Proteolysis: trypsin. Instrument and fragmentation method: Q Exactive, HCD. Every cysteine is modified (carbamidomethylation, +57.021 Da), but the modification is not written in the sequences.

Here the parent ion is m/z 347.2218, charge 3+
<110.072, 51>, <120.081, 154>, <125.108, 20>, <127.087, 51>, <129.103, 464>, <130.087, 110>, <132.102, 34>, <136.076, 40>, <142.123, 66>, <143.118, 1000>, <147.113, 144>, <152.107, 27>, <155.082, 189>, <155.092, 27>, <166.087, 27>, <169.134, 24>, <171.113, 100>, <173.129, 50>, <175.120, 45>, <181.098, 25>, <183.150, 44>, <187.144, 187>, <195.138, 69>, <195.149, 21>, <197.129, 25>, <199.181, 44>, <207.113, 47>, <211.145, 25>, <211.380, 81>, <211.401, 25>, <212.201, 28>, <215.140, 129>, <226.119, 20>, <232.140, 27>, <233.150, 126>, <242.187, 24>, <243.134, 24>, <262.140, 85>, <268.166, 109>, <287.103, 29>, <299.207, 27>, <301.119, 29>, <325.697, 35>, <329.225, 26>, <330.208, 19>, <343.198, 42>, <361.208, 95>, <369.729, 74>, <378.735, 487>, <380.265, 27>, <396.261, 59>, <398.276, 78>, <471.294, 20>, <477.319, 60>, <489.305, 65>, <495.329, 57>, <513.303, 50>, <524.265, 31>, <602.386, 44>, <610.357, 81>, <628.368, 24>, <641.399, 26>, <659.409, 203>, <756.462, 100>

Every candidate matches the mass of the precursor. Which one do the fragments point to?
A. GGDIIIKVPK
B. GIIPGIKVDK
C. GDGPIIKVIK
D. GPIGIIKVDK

B, namely GIIPGIKVDK. b and y ions matched to peaks: 1 for A, 10 for B, 1 for C and 7 for D.

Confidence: 99%
Annotation:
127.087 internal PG-CO
129.103 y(1)-H2O
130.087 y(1)-NH3
143.118 a(2)
147.113 y(1)
155.082 internal PG
171.113 b(2)
183.150 internal IP-CO
211.145 internal IP
242.187 internal IK
262.140 y(2)
268.166 internal IPG
299.207 internal GIK
330.208 y(6)++
343.198 y(3)-H2O
361.208 y(3)
369.729 y(7)-H2O++
378.735 y(7)++
396.261 internal PGIK
398.276 internal GIKV
471.294 y(4)-H2O
489.305 y(4)
495.329 internal PGIKV
602.386 y(5)
610.357 internal PGIKVD
641.399 y(6)-H2O
659.409 y(6)
756.462 y(7)